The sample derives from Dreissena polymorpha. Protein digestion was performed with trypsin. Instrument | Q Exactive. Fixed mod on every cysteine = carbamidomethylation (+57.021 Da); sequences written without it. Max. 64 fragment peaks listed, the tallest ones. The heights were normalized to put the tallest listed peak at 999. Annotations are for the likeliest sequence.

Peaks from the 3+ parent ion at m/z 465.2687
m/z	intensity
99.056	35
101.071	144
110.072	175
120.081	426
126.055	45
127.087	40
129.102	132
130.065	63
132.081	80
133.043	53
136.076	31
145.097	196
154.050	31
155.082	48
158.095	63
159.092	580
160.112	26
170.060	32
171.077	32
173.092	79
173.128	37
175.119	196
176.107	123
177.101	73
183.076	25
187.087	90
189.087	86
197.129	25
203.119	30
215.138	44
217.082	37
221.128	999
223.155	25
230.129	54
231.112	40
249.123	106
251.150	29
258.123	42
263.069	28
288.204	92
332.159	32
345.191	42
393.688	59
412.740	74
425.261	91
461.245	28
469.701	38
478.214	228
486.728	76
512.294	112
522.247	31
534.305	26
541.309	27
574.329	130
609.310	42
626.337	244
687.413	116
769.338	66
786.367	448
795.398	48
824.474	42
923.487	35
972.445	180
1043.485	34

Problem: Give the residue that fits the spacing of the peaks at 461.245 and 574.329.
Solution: Between the peaks lies a gap of 113.084, matching leucine or isoleucine (L/I), for which the residue mass is 113.084.

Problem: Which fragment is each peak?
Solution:
175.119 y1
110.072 imm H
101.071 a1
574.329 y5
687.413 y6
412.740 y7^2
345.191 b7-18^2
824.474 y7
461.245 y4
541.309 y10^2
183.076 b2-17

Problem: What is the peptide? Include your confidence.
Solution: QALASVHIINTAR (prob. 99%)
Apparently also in the isolation window: TFTAWCNSHLR (3+), giving b2 249.123, y2 288.204, y3 425.261, y4 512.294, y5 626.337, y6 786.367, y7 972.445, y8 1043.485